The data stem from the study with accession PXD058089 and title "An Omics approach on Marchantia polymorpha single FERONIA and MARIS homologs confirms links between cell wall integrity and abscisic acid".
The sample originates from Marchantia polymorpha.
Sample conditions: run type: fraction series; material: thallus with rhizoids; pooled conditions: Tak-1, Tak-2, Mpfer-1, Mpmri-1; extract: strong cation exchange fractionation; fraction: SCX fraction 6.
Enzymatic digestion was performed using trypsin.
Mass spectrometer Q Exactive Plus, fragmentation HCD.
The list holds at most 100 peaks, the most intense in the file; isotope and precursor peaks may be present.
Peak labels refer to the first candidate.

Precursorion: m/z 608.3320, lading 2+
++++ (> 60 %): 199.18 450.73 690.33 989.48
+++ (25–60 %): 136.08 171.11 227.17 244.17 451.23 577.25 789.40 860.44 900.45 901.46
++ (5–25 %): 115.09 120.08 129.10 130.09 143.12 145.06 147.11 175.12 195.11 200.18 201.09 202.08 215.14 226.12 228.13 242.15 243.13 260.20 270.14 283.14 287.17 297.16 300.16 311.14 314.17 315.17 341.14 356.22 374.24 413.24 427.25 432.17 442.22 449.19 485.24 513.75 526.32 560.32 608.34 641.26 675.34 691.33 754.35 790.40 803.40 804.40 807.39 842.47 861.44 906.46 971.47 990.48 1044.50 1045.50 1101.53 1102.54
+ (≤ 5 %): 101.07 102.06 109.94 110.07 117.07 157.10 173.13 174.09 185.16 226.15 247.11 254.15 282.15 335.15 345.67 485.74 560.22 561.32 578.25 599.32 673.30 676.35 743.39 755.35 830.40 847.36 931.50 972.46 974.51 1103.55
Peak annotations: 175.12 y1, 335.15 y2, 449.19 y3, 577.25 y4, 690.33 y5, 345.67 y5^2, 789.40 y6, 860.44 y7, 989.48 y8, 227.17 b2, 356.22 b3, 427.25 b4, 526.32 b5, 432.17 y3-NH3, 560.22 y4-NH3, 673.30 y5-NH3, 971.47 y8-H2O, 199.18 a2, 282.15 int EAV-H2O, 300.16 int EAV, 314.17 int IEA, 413.24 int IEAV, 101.07 imm(Q), 102.06 imm(E), 200.18 a2 iso1, 578.25 y4 iso1, 691.33 y5 iso1, 790.40 y6 iso1, 861.44 y7 iso1, 990.48 y8 iso1
Proposed peptide: LIEAVLQNC(+57.02)R
Est. probability: 0.99
Modified residues: carbamidomethylation on C9 | Theoretical neutral mass: 1214.6441 Da | Error: +4.4 ppm | Explained intensity: 43%
Looks chimeric with: LGGSPQDWNIK, charge 2, m/z 607.81; its peaks: 147.11 y1, 171.11 b2, 228.13 b3, 260.20 y2, 315.17 b4, 374.24 y3, 560.32 y4, 675.34 y5, 803.40 y6, 900.45 y7, 1044.50 y9, 1101.53 y10